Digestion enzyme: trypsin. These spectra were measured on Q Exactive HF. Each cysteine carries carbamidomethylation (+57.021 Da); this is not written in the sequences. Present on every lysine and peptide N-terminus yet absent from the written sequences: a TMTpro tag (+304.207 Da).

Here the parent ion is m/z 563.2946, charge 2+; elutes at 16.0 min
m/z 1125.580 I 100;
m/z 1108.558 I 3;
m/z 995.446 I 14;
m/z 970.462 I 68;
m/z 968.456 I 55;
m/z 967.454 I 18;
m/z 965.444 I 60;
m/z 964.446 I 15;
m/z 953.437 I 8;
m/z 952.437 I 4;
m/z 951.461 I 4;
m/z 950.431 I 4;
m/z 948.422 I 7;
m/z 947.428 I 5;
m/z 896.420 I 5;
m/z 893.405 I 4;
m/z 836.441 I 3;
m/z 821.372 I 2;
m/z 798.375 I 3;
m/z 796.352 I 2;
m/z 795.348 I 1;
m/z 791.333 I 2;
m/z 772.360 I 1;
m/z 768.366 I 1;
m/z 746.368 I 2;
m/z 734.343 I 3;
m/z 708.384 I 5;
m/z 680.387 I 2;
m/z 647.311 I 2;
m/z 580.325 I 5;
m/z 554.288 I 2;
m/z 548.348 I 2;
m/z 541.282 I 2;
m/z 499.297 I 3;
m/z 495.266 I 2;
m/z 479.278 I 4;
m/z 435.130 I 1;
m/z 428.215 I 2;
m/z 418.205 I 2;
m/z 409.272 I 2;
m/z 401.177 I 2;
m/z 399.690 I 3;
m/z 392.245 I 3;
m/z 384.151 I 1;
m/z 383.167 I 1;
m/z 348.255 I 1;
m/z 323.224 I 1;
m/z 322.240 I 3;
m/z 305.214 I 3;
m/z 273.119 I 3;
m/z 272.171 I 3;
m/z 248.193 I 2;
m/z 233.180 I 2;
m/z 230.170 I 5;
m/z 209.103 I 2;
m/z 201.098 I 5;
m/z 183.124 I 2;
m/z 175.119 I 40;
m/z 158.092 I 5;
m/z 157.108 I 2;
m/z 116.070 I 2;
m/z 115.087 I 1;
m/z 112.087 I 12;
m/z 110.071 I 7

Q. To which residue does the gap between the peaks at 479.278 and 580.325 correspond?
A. It works out to 101.047, which fits threonine (T) (residue mass 101.048).

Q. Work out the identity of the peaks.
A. 112.087 -> immonium R-17; 157.108 -> y1-18; 158.092 -> y1-17; 175.119 -> y1; 273.119 -> y2-17; 305.214 -> cleaved tag; 392.245 -> b1; 401.177 -> y3-17; 418.205 -> y3; 479.278 -> b2; 554.288 -> prec-18^2; 580.325 -> b3; 647.311 -> y5; 680.387 -> a4; 708.384 -> b4; 734.343 -> y6; 836.441 -> b5; 951.461 -> b6; 1125.580 -> prec

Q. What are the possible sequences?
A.
#1 SSTQQDR 99%

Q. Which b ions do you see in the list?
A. b1, b2, b3, b4, b5 and b6.

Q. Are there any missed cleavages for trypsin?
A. No, none.

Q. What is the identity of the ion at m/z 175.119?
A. The annotation at m/z 175.119 is y1, which stands for the last residue (R), charge 1+.

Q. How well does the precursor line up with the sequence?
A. Theory gives m/z 563.2946; the error is then 0.0 ppm.